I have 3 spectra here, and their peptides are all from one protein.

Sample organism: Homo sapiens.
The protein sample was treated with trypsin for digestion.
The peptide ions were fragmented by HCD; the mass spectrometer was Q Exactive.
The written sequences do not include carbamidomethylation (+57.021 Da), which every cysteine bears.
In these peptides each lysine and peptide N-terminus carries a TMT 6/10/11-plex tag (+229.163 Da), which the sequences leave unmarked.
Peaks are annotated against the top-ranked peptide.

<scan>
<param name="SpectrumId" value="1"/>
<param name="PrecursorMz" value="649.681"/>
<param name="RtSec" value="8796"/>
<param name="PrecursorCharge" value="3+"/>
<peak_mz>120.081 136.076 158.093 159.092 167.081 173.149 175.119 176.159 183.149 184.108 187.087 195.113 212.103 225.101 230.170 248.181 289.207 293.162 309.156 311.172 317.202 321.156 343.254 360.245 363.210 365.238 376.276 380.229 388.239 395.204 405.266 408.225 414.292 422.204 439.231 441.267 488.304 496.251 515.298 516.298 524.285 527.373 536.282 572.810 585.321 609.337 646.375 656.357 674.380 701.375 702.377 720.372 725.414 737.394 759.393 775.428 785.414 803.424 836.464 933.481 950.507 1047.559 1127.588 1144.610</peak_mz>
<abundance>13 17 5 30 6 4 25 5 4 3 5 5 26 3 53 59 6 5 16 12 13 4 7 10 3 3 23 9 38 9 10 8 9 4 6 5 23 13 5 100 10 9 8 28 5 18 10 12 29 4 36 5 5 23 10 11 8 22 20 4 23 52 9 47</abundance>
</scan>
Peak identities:
  516.298 b3
  230.170 whole tag
  1047.559 y9
  1144.610 y10
  388.239 b2
  702.377 b4
  159.092 immonium W
  674.380 a4
  572.810 y10++
  212.103 int. PN
  175.119 y1
  488.304 a3
  737.394 y6
  950.507 y8
  803.424 b5
  836.464 y7
  609.337 y5
  136.076 immonium Y
  309.156 int. PPN
  496.251 y4
  317.202 b1
  311.172 int. PNV
  775.428 a5
  524.285 y9++
  360.245 a2
  395.204 y3
  1127.588 y10-NH3
  408.225 int. PPNV
  785.414 b5-H2O
  536.282 int. PPNVQ
  289.207 a1
  439.231 int. PNVQ
  158.093 y1-NH3
  720.372 y6-NH3
  195.113 int. PP
  933.481 y8-NH3
  321.156 y2-NH3
  184.108 int. PN-CO
Ranking:
1) SAQWTPPNVQLTGYR - 0.99

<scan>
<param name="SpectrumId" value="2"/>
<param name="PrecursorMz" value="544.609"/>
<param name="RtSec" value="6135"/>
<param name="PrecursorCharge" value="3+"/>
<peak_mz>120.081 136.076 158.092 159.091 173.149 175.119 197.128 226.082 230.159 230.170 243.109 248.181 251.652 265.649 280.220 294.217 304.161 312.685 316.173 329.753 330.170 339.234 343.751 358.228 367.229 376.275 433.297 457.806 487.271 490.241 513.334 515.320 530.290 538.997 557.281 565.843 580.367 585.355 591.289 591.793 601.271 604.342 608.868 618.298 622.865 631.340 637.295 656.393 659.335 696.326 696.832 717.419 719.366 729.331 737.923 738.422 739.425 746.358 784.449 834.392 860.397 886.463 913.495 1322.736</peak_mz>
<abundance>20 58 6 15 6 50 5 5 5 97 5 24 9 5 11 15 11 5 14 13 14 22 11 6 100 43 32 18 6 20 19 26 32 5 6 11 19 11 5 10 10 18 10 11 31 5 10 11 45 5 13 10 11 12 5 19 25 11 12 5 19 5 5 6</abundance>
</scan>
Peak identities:
  367.229 b1
  230.170 whole tag
  136.076 immonium Y
  175.119 y1
  659.335 b3
  530.290 b2
  339.234 a1
  490.241 y3
  860.397 y6
  159.091 immonium W
  330.170 b3++
  729.331 y5-NH3
  746.358 y5
  618.298 y4
  304.161 y2
  601.271 y4-NH3
  158.092 y1-NH3
  886.463 b5
  265.649 b2++
  631.340 a3
  243.109 int. NQ
Ranking:
1) HYQ(deam)INQQWER - 0.99

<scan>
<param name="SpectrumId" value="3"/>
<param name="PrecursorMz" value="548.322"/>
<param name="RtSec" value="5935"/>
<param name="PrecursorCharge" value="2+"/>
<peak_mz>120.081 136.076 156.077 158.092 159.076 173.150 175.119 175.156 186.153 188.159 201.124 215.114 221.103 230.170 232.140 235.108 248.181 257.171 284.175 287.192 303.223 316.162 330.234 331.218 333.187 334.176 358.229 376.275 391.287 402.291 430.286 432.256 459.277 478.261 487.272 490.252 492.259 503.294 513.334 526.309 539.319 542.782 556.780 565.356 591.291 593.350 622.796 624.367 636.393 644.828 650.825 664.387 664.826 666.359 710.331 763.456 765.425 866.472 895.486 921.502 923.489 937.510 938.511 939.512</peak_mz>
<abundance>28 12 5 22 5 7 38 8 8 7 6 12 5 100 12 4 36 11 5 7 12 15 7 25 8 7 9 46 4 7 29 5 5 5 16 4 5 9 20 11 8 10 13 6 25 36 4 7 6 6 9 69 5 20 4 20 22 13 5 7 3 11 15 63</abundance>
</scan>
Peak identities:
  230.170 whole tag
  664.387 b4
  175.119 y1
  593.350 b3
  430.286 b2
  331.218 b1
  765.425 y7
  158.092 y1-NH3
  666.359 y6
  763.456 b5
  316.162 y3-NH3
  136.076 immonium Y
  232.140 y2
  215.114 y2-NH3
  303.223 a1
  503.294 y5
  539.319 p-H2O++
  333.187 y3
  402.291 a2
  334.176 int. VYA
  565.356 a3
  636.393 a4
  432.256 y4
Ranking:
1) TVYAVTGR - 0.99

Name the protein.
Fibronectin (FN1, P02751).